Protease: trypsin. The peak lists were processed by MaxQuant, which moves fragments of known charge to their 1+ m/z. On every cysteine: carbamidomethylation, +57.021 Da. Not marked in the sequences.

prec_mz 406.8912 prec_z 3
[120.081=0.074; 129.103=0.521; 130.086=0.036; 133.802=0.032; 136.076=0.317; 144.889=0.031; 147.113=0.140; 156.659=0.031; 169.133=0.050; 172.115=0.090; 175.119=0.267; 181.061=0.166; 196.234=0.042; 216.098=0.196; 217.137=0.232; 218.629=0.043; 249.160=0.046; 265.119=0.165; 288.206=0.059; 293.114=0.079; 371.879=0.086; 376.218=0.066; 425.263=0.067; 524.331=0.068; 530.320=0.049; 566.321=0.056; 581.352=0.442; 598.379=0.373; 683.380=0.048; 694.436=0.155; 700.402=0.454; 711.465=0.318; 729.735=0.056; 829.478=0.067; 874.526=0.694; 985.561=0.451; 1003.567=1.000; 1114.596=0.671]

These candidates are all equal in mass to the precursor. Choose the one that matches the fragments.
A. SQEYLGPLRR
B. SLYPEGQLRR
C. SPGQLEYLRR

Select A (SQEYLGPLRR). Matched b and y ion counts: 7 for A, 2 for B and 2 for C.

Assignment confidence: 0.99
Peak identities:
* 175.119 = y1
* 598.379 = y5
* 711.465 = y6
* 874.526 = y7
* 1003.567 = y8
* 566.321 = y9^2
* 216.098 = b2
* 524.331 = y4-NH3
* 581.352 = y5-NH3
* 694.436 = y6-NH3
* 985.561 = y8-H2O
* 1114.596 = y9-NH3
* 265.119 = int EY-CO
* 293.114 = int EY
* 136.076 = Imm-Y